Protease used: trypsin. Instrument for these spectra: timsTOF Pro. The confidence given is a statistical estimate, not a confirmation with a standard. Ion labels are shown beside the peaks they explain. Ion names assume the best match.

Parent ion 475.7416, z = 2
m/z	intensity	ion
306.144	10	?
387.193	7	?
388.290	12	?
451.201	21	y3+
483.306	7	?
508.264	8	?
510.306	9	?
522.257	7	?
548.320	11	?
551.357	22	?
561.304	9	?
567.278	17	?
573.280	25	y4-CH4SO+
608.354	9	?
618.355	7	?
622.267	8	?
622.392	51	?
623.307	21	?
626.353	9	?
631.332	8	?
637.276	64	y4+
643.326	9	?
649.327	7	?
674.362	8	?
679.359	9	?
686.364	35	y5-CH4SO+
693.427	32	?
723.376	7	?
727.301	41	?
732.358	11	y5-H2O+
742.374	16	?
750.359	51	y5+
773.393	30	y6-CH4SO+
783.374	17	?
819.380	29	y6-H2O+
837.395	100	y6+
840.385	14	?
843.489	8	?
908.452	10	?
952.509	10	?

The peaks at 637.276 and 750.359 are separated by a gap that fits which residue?
The gap is 113.083, which matches leucine or isoleucine (L/I), residue mass 113.084.

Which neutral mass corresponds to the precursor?
949.469 Da, found by subtracting 1.00728 from the m/z and multiplying the difference by 2.

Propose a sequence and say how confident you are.
LSLWM[Oxidation]ER
P(correct): 0.98
Also possible: none

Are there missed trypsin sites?
Missed sites: 0.

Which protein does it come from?
DnaJ homolog subfamily C member 16 (Dnajc16, Q80TN4), residues 748 to 754.

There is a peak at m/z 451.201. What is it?
For m/z 451.201, the assignment is y3+: the last 3 residues (MER), charge 1+.

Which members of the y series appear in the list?
y3, y4, y5 and y6.